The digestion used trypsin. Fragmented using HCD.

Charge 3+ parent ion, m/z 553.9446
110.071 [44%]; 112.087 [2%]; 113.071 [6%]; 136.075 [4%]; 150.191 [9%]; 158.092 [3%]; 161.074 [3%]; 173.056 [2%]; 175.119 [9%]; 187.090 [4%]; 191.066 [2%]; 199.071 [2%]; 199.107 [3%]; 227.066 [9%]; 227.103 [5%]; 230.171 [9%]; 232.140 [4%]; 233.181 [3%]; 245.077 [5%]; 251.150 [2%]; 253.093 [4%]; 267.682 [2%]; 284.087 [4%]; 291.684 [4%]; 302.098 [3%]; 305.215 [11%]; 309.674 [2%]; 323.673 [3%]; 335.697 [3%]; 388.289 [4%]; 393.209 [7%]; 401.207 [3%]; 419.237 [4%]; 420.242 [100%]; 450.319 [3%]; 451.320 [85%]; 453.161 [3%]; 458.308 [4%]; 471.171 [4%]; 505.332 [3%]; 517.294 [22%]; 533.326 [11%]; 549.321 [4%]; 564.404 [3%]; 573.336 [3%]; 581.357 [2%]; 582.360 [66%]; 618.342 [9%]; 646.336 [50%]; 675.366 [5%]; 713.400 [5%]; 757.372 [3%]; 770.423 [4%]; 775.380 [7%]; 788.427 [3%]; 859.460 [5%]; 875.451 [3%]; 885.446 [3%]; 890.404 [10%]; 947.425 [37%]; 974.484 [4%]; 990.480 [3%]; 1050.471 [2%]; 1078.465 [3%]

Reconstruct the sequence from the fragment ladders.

For the precursor at m/z 553.9446 in charge state 3+, the neutral mass is 1658.812 Da.

y ladder from the C-terminus, baseline water + proton = 19.018:
y1 451.320: +432.302 = K(+304.21)
y2 582.360: +131.040 = M
y3 713.400: +131.040 = M
y4 770.423: +57.023 = G
y5 885.446: +115.023 = D
From the final y ion to the full peptide (MH+): 774.37 = a stretch that the mass alone does not identify

b series (read from the N-terminus; start 1.007, a proton):
b1 420.242: +419.235 = D with the terminal +304.21
b2 517.294: +97.052 = P
b3 646.336: +129.042 = E
b4 775.380: +129.044 = E
b5 890.404: +115.024 = D
b6 947.425: +57.021 = G
b7 1078.465: +131.040 = M
Whole peptide (MH+, less water) minus the last b ion: 563.34 = possibly K(+304.21) + M (order not shown)

Answer: the peptide is (+304.21)-DPEEDGMMK(+304.21), with calculated mass 1658.814 Da.

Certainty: 99%
Marked peaks: 451.320 -> y1 | 582.360 -> y2 | 291.684 -> y2²⁺ | 713.400 -> y3 | 770.423 -> y4 | 885.446 -> y5 | 420.242 -> b1 | 517.294 -> b2 | 646.336 -> b3 | 775.380 -> b4 | 890.404 -> b5 | 947.425 -> b6 | 1078.465 -> b7 | 757.372 -> b4-H2O | 618.342 -> a3 | 1050.471 -> a7 | 173.056 -> int DG | 199.107 -> int PE-CO | 227.066 -> int ED-H2O | 227.103 -> int PE | 245.077 -> int ED | 284.087 -> int EDG-H2O | 302.098 -> int EDG | 471.171 -> int PEED | 305.215 -> cleaved tag